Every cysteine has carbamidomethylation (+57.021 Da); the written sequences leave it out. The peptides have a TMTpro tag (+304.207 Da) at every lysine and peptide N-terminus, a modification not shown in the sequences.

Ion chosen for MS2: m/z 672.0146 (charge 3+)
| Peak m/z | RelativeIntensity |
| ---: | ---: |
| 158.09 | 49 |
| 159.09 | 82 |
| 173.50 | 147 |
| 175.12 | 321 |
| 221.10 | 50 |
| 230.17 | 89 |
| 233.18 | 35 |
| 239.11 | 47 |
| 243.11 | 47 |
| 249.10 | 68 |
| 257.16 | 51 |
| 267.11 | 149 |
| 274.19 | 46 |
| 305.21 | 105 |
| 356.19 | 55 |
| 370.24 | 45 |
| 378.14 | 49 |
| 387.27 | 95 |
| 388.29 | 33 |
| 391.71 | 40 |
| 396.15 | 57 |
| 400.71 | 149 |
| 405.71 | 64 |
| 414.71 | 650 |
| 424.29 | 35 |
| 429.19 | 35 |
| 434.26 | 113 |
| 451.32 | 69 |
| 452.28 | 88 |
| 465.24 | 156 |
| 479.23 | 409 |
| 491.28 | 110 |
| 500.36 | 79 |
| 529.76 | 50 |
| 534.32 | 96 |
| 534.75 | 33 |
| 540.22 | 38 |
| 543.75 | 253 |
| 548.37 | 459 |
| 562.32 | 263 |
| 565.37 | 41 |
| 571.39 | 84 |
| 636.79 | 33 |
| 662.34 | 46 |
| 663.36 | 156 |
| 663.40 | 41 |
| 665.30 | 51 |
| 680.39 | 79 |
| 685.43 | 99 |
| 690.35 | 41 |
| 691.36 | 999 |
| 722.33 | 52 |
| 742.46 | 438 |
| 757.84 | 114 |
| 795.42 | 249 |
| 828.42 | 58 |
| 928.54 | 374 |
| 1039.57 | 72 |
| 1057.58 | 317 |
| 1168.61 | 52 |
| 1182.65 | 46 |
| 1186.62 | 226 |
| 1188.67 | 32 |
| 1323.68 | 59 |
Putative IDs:
1. EGAEHEEWGNAILVR: 99%
Modified residues: only the fixed ones
Elemental formula: C82[13C]7H137N23[15N]2O28
Calculated mass: 2013.0240 Da
Precursor error: -1.0 ppm
Share of listed intensity explained: 77%
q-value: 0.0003
Protein match: Peptidylglycine alpha-amidating monooxygenase (Pam, P14925)
Organism: Rattus norvegicus
Neutral mass: 2013.022 Da
Stretches of unproven order: none
Ions assigned:
158.09	y1-NH3
159.09	immonium W
175.12	y1
239.11	int. EH-CO
243.11	int. GNA
249.10	int. EH-H2O
257.16	y2-NH3
267.11	int. EH
274.19	y2
305.21	intact tag
356.19	int. GNAI
370.24	y3-NH3
378.14	int. EHE-H2O
387.27	y3
396.15	int. EHE
405.71	b5-H2O++
414.71	b5++
429.19	int. WGNA
434.26	b1
479.23	b6++
491.28	b2
500.36	y4
534.32	a3
534.75	b7-H2O++
543.75	b7++
562.32	b3
571.39	y5
636.79	b8++
662.34	y11++
663.36	a4
665.30	b9++
685.43	y6
691.36	b4
722.33	b10++
742.46	y7
757.84	b11++
828.42	b5
928.54	y8
1039.57	y9-H2O
1057.58	y9
1168.61	y10-H2O
1186.62	y10
1323.68	y11

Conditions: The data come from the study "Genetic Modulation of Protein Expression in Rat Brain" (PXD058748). Source organism: Rattus norvegicus. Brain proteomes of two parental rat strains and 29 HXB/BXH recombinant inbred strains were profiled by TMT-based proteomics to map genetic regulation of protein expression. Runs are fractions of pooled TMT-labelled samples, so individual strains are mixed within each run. Sample details: material: whole brain. Protease: trypsin. Acquired on Orbitrap Fusion with HCD.